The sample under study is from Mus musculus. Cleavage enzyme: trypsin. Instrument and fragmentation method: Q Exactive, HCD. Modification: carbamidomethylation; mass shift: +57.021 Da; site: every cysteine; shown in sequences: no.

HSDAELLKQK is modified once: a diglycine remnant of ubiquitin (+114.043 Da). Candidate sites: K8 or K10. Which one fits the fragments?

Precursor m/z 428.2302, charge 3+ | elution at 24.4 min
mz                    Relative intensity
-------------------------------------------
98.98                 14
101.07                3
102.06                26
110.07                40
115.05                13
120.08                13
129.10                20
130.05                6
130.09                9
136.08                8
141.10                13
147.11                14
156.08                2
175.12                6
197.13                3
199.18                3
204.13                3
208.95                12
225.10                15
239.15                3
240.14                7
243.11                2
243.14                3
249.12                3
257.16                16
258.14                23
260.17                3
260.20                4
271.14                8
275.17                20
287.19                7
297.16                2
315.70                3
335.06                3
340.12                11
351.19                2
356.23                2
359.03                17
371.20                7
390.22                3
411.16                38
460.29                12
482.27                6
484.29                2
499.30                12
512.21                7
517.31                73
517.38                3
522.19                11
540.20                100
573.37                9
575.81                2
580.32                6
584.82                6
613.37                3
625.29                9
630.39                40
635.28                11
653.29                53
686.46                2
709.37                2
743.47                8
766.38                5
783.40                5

The evidence from y1+ at 147.11 and y2+ at 275.17 fits K8 and not K10. The answer is K8, corresponding to HSDAELLK[GG]QK.

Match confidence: 99%
Peaks accounted for: 101.07 imm(Q), 102.06 imm(E), 110.07 imm(H), 129.10 y1-H2O+, 130.09 y1-NH3+, 147.11 y1+, 225.10 b2+, 257.16 y2-H2O+, 258.14 y2-NH3+, 275.17 y2+, 315.70 y4++, 340.12 b3+, 356.23 internal LK[GG], 371.20 internal K[GG]Q, 411.16 b4+, 484.29 internal LK[GG]Q, 499.30 y3-H2O+, 512.21 a5+, 517.31 y3+, 522.19 b5-H2O+, 540.20 b5+, 613.37 y4-NH3+, 625.29 a6+, 630.39 y4+, 635.28 b6-H2O+, 653.29 b6+, 743.47 y5+, 766.38 b7+